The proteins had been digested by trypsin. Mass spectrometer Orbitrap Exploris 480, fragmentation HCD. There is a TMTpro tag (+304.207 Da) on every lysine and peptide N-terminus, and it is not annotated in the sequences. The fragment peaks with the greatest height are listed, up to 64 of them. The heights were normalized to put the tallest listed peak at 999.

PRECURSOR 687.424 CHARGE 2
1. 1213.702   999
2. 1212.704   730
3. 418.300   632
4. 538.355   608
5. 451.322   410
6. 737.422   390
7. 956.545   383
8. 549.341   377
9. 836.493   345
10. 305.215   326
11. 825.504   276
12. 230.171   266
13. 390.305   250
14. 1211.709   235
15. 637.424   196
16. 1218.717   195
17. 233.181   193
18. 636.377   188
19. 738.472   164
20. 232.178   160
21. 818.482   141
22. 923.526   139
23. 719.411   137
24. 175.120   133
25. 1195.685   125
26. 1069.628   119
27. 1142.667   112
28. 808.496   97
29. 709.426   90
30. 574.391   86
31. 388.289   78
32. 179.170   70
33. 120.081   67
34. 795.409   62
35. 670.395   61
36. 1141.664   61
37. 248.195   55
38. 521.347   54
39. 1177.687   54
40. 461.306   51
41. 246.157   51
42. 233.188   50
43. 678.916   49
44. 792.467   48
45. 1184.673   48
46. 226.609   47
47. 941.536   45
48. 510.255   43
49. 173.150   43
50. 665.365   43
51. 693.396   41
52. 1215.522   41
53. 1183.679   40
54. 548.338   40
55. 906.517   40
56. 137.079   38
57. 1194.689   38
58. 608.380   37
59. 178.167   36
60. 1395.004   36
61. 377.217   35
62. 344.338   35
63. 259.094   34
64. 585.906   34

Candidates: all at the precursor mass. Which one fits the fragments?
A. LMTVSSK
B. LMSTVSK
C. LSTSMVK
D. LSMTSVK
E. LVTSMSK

(B)
Matched fragment ions of the b and y series: 8 for A, 12 for B, 4 for C, 8 for D and 6 for E.

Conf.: 0.99
Peak annotations: cleaved tag 305.22, a1 390.31, b1 418.30, y1 451.32, a2 521.35, y2 538.36, b2 549.34, a3 608.38, b3 636.38, y3 637.42, p-NH3(2+) 678.92, a4 709.43, b4-H2O 719.41, b4 737.42, y4 738.47, a5 808.50, b5-H2O 818.48, y5 825.50, b5 836.49, b6 923.53, y6 956.55